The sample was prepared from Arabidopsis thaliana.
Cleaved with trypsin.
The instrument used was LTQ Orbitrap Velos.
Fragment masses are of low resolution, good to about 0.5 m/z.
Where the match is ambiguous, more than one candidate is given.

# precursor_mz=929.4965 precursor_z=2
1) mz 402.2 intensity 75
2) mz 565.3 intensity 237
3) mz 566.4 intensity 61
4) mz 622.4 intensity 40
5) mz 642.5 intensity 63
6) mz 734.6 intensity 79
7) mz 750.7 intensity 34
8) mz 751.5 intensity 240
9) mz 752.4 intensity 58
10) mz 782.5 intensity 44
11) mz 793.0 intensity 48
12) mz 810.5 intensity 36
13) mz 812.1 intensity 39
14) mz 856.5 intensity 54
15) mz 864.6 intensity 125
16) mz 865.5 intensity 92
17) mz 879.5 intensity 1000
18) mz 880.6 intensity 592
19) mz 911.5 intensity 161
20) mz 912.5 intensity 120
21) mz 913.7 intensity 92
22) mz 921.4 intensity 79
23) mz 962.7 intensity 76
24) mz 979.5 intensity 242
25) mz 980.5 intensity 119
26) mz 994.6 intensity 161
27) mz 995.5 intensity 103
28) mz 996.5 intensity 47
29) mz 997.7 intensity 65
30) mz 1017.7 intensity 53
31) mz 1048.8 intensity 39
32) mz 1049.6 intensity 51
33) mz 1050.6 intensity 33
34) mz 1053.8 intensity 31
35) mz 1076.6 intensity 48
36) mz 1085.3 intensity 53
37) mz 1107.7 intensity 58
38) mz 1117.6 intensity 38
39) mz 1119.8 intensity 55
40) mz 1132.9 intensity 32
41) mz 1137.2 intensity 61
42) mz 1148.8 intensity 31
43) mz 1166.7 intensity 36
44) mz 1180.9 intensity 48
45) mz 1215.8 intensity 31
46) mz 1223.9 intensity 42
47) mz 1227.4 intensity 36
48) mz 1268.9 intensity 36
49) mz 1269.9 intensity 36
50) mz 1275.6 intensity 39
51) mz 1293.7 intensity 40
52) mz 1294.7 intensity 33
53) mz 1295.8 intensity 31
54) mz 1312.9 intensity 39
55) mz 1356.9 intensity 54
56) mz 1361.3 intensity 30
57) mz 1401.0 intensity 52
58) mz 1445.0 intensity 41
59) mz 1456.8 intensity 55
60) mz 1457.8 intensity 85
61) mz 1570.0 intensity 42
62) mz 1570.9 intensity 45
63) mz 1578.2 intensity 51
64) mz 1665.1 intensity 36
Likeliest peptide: [-17.0265]-QLLNLGELDPPPWLNR [confident]
PTMs: cyclisation to pyroglutamate on the N-terminus; Molecular formula: C86H132N22O24; Theoretical neutral mass: 1856.9785 Da; Backbone bonds with an ion: 8 of 15; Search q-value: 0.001; Precursor neutral mass: 1856.978 Da; Residues the ladder does not order: Q1-L5, P11-W13, N15-R16
Peak labels:
402.2	y3
565.3	b5
566.4	b5 isotope
622.4	b6
751.5	b7
752.4	b7 isotope
782.5	y6
864.6	b8
879.5	y7
880.6	y7 isotope
962.7	b9-NH3
979.5	b9
980.5	b9 isotope
994.6	y8
995.5	y8 isotope
1076.6	b10
1107.7	y9
1275.6	y11-H2O
1293.7	y11
1294.7	y11 isotope
1456.8	b13
1570.0	b14
1570.9	b14 isotope